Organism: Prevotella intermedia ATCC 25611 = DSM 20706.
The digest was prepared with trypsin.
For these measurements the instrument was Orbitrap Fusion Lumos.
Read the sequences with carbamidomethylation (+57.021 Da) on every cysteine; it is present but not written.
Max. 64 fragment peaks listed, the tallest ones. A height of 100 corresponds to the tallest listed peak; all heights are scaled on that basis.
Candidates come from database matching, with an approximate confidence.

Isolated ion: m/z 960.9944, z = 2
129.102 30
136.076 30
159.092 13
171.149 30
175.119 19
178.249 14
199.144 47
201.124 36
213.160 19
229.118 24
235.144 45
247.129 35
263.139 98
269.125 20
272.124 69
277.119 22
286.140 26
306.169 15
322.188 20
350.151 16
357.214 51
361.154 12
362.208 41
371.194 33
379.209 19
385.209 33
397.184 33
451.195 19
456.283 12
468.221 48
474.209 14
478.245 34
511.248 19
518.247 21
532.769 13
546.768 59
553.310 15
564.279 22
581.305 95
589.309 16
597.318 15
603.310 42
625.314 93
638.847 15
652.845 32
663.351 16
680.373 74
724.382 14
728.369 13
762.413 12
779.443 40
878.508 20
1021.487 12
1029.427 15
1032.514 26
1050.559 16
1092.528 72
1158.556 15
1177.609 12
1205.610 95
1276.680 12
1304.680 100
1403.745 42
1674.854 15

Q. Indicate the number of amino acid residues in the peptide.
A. 17 amino acid residues.

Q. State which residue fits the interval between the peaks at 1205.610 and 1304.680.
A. The gap comes to 99.070. The residue that fits is valine (V), residue mass 99.068.

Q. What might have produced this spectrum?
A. KWYFPGNQAIVVVGDID
Certainty: firm, 99%
Other contenders: none in contention

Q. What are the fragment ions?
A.
y2: 247.129
y5: 518.247
b3: 478.245
b4: 625.314
b8: 1021.487
b8^2: 511.248
b9: 1092.528
b9^2: 546.768
b10: 1205.610
b10^2: 603.310
b11: 1304.680
b11^2: 652.845
b12: 1403.745
b15: 1674.854
y2-18: 229.118
a4: 597.318
a10: 1177.609
a11: 1276.680
int. PGN: 269.125
int. VGD: 272.124
int. GDI: 286.140
int. VVGD: 371.194
int. VGDI: 385.209
int. PGNQ: 397.184
int. PGNQA: 468.221
int. PGNQAI: 581.305
imm. Y: 136.076
imm. W: 159.092